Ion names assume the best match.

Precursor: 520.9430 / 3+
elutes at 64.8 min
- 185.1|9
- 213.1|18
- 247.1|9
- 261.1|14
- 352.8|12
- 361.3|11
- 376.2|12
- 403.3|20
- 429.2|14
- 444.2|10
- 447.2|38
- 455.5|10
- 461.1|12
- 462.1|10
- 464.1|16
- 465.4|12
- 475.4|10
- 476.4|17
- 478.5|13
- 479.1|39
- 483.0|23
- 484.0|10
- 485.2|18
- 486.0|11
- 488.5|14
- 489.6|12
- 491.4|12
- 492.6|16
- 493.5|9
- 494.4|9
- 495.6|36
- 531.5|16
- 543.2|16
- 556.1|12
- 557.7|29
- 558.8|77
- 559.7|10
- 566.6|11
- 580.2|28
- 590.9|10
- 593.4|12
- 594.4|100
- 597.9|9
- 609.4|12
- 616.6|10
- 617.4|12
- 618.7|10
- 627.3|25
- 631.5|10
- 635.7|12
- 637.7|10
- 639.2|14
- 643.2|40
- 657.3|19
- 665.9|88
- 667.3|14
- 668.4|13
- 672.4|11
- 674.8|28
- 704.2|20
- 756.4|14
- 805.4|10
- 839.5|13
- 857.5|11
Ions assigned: 261.1 -> y2 +NK | 376.2 -> y3 +D | 447.2 -> y4 +A | 704.2 -> y6 +WA | 805.4 -> y7 +T | 403.3 -> y7^2 | 674.8 -> y12^2 | 213.1 -> b2 +IV | 627.3 -> b6 | 756.4 -> b7 +E | 857.5 -> b8 +T | 593.4 -> b11^2 +WAA | 665.9 -> y12-18^2 | 185.1 -> a2 | 429.2 -> b8^2 or y4-18 | 609.4 -> b6-18 or y11-18^2
Likeliest peptide: IVLVAMETWAADNK (near certain, 99%)
Modified residues: none
Precursor mass error: +3.5 ppm
Bonds covered: 7 of 13
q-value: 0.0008
Precursor neutral mass: 1559.807 Da

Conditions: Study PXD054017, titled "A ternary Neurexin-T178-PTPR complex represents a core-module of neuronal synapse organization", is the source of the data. The study's record names Mus musculus and Rattus norvegicus. The sample: material: brain membrane fraction; treatment: affinity purification with anti-CAC1E; method: Orbitrap Elite, CID top10. The digest was prepared with trypsin. The spectra were recorded with CID fragmentation. MS2 resolution: low (0.5 m/z tolerance).